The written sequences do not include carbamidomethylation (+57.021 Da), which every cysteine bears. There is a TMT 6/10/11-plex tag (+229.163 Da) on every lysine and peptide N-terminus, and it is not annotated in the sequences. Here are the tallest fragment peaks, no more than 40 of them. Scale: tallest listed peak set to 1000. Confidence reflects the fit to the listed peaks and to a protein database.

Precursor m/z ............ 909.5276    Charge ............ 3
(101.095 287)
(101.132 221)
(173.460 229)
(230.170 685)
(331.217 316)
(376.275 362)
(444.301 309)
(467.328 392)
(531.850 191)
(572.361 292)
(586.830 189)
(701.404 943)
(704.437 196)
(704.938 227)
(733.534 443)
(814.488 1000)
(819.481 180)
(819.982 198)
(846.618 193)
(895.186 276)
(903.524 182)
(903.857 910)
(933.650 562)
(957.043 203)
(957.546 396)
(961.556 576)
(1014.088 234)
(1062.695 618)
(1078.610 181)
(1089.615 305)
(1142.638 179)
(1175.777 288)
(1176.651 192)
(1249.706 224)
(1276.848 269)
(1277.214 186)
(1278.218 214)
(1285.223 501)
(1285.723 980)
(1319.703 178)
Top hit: TLQEIFQTEMTIESIKK
How sure: 99%
Mods: only the fixed ones
Error: +2.4 ppm
Share of listed intensity explained: 70%
Bonds covered: 14 of 16
Species: Homo sapiens
Precursor neutral mass: 2725.561 Da
Order not shown by the fragments: T8-E9, M10-T11
Marked peaks: 230.170 -> tag ion | 331.217 -> b1 | 376.275 -> y1 | 444.301 -> b2 | 467.328 -> y4(2+) | 531.850 -> y5(2+) | 572.361 -> b3 | 701.404 -> b4 | 704.437 -> y8(2+) | 704.938 -> y8(2+) M+1 | 733.534 -> y2 | 814.488 -> b5 | 819.481 -> y10(2+) | 819.982 -> y10(2+) M+1 | 846.618 -> y3 | 903.524 -> precursor-H2O(3+) | 903.857 -> precursor-NH3(3+) | 933.650 -> y4 | 957.043 -> y12(2+) | 957.546 -> y12(2+) M+1 | 961.556 -> b6 | 1062.695 -> y5 | 1089.615 -> b7 | 1175.777 -> y6 | 1319.703 -> b9

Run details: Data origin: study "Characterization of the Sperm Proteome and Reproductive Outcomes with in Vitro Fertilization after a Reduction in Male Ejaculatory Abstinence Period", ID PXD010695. In terms of species, the sample is from Homo sapiens. Conditions of this sample: material: sperm from semen; clinical group: normal. Protease for the digest: trypsin. MS/MS on Orbitrap Fusion, fragmentation by HCD.